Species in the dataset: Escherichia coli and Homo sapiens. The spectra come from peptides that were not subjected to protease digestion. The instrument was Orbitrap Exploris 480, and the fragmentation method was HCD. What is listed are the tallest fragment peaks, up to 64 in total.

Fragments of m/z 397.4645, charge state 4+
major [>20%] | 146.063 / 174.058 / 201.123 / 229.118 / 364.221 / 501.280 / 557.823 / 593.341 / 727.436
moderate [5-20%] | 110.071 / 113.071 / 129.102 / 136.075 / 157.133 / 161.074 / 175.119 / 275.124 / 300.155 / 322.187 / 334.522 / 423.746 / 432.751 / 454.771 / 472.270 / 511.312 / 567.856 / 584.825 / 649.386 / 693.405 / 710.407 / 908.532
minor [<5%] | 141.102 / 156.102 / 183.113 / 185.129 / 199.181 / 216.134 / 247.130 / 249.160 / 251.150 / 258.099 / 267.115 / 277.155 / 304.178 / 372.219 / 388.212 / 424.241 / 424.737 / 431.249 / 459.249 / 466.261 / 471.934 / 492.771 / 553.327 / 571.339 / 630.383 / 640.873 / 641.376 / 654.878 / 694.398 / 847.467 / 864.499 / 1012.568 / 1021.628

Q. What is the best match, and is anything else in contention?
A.
1) (ac)-MDIAIHHPWIRR (99%)

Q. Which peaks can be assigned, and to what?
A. y9++ 593.341 | int(DI-CO) 201.123 | a1 146.063 | y7++ 501.280 | y8++ 557.823 | int(DI) 229.118 | y5 727.436 | b1 174.058 | y5++ 364.221 | y6++ 432.751 | imm(H) 110.071 | y1 175.119 | y7+++ 334.522 | int(DIA) 300.155 | int(AIH) 322.187 | y5-NH3 710.407 | y9-NH3++ 584.825 | int(HH) 275.124 | int(IA-CO) 157.133 | y11+++ isotope 472.270 | y6-NH3++ 424.241 | y6-NH3 847.467 | y11+++ 471.934 | int(PWIR) 553.327 | y7-NH3++ 492.771 | y6 864.499 | y8+++ 372.219 | int(IHH) 388.212 | int(AIHH) 459.249 | int(HH-CO) 247.130 | int(IH) 251.150 | int(IA) 185.129 | y4 630.383